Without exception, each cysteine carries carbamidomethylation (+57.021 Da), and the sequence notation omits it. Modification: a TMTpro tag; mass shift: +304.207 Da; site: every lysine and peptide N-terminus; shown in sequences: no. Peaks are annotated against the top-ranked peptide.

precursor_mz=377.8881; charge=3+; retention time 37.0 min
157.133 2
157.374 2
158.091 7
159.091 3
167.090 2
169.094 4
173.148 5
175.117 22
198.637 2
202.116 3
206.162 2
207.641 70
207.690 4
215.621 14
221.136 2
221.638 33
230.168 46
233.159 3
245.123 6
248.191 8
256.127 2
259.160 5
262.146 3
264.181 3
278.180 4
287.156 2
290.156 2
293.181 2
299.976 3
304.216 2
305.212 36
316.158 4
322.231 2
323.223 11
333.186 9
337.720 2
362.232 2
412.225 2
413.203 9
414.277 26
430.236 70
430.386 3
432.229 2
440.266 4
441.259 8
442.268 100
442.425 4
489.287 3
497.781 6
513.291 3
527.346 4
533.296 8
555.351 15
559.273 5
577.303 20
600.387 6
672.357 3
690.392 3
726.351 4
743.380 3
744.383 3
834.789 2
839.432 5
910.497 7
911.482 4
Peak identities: 175.117 = y1 | 262.146 = y2 | 333.186 = y3 | 430.236 = y4 | 215.621 = y4++ | 577.303 = y5 | 690.392 = y6 | 442.268 = b1 | 221.638 = b1++ | 555.351 = b2 | 278.180 = b2++ | 158.091 = y1-NH3 | 245.123 = y2-NH3 | 316.158 = y3-NH3 | 412.225 = y4-H2O | 414.277 = a1 | 169.094 = internal PA | 256.127 = internal PAS | 305.212 = tag ion
Leading candidate: HIFPASR, 99%
Mods: only the fixed ones
Calculated mass: 1130.6521 Da
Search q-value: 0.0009

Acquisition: The study covers Homo sapiens and Bos taurus. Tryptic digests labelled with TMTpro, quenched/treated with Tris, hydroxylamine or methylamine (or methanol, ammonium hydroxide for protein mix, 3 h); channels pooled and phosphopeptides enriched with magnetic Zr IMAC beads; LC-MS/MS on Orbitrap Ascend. The sample: strain: Expi293; material: cell line tryptic peptides; treatment: Tris quench. Proteins were digested with trypsin. The peptide ions were fragmented by HCD; the mass spectrometer was Orbitrap Ascend.